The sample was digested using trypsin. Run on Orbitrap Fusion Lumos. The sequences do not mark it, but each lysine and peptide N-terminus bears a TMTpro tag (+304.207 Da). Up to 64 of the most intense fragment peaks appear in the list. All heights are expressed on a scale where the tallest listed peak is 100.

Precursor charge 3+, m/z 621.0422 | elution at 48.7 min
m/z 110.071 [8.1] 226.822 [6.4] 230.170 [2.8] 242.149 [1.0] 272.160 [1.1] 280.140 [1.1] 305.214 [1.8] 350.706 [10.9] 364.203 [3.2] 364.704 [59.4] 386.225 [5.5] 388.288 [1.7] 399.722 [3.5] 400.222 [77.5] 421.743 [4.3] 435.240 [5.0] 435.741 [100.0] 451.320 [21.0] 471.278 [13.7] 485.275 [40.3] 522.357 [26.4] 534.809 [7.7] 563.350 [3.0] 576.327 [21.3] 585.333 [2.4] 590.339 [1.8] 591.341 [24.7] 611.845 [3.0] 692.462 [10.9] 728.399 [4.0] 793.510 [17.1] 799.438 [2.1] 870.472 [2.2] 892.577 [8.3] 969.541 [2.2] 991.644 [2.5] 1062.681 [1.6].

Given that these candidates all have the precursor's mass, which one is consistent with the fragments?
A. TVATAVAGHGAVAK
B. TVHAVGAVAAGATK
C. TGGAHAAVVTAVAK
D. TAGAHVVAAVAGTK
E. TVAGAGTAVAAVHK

Answer: C

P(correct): 99%
Ions assigned: 435.741: b_7++, 400.222: b_6++, 364.704: b_5++, 485.275: b_8++, 522.357: y_2, 591.341: b_4, 576.327: b_10-H2O++, 451.320: y_1, 793.510: y_5, 692.462: y_4, 892.577: y_6, 110.071: immonium H, 534.809: b_9++, 728.399: b_5, 611.845: b_11-H2O++, 563.350: a_4, 991.644: y_7, 585.333: b_10++, 870.472: b_7, 969.541: b_8, 799.438: b_6, 305.214: cleaved tag, 1062.681: y_8, 272.160: int(VTA), 280.140: int(AHA), 242.149: int(AAV)